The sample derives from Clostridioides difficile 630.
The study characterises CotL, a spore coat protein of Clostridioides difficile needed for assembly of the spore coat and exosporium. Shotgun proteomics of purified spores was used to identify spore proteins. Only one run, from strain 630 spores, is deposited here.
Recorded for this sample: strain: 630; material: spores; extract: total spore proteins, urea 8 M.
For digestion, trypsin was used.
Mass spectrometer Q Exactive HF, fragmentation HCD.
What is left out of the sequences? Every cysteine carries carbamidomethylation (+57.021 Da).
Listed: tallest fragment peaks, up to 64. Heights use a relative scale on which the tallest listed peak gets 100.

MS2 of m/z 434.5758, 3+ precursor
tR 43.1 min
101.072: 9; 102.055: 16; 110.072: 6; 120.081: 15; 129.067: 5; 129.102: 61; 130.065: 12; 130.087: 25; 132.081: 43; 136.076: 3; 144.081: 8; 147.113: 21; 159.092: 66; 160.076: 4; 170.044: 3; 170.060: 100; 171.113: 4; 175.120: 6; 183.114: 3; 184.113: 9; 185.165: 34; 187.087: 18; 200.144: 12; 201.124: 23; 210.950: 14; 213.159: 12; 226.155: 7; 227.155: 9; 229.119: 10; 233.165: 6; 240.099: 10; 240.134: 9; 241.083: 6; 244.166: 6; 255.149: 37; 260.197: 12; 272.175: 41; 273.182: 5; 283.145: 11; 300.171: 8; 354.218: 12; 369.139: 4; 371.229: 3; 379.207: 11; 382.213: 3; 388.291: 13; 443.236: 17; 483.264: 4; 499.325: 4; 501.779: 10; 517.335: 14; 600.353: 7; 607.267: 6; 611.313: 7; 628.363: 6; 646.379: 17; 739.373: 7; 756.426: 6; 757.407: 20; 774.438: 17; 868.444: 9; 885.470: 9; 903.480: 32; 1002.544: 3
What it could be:
1. WIVEQEEKLK	0.99
Calculated monoisotopic mass: 1300.7027 Da
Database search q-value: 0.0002
Order not shown by the fragments: W1-I2
Marked peaks: 101.072 imm Q, 102.055 imm E, 129.102 y1-H2O, 130.087 y1-NH3, 147.113 y1, 159.092 imm W, 260.197 y2, 272.175 a2, 300.171 b2, 371.229 internal EKL, 379.207 y6-NH3^2+, 388.291 y3, 443.236 y7-H2O^2+, 499.325 y4-H2O, 501.779 y8^2+, 517.335 y4, 628.363 y5-H2O, 646.379 y5, 756.426 y6-H2O, 757.407 y6-NH3, 774.438 y6, 885.470 y7-H2O, 903.480 y7, 1002.544 y8